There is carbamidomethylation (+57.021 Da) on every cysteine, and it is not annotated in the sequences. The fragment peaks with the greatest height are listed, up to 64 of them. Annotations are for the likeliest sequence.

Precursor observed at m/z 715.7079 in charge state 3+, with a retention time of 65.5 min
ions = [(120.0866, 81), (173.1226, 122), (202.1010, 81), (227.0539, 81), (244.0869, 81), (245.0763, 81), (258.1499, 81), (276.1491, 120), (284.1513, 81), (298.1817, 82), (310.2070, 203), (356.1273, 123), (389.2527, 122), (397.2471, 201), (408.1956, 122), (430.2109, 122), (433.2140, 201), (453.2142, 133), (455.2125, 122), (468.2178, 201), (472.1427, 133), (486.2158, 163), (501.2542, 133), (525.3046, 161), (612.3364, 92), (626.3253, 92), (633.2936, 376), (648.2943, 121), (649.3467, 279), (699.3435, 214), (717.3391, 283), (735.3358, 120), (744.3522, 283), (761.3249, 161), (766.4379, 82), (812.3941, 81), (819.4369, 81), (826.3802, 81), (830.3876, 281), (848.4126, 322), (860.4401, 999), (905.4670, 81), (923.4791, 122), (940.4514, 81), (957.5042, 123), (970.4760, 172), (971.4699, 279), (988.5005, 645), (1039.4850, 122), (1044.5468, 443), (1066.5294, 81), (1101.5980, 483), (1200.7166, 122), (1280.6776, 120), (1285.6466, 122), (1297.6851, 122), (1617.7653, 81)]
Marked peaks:
245.0763	int DE
258.1499	y2-H2O
397.2471	int ISPV
501.2542	y4-NH3
648.2943	b6
649.3467	y11^2+
744.3522	b7-NH3
848.4126	b8
860.4401	y7
970.4760	y8-H2O
971.4699	y8-NH3
988.5005	y8
1044.5468	b10
1101.5980	y9
1280.6776	y11-NH3
1297.6851	y11
Proposed sequence: ISQGFDISPVLQVQDELEK, very likely
Formula: C95H153N23O33
Share of listed intensity explained: 47%
Cleavages seen: 5 of 18
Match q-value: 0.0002
Protein match: Solute carrier family 12 member 1 (Slc12a1, P55014)
Location: 811-829
Stretches of unproven order: I1-D6, I7-S8, P9-V10, V13-K19

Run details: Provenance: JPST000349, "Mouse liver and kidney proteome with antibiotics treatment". The analysed material came from Mus musculus. Liver and kidney membrane fractions (crude and plasma membrane), digested and analysed on a TripleTOF 5600 in information-dependent acquisition mode. Recorded for this sample: material: kidney. Proteins were digested with trypsin. Acquisition was done on TripleTOF 5600.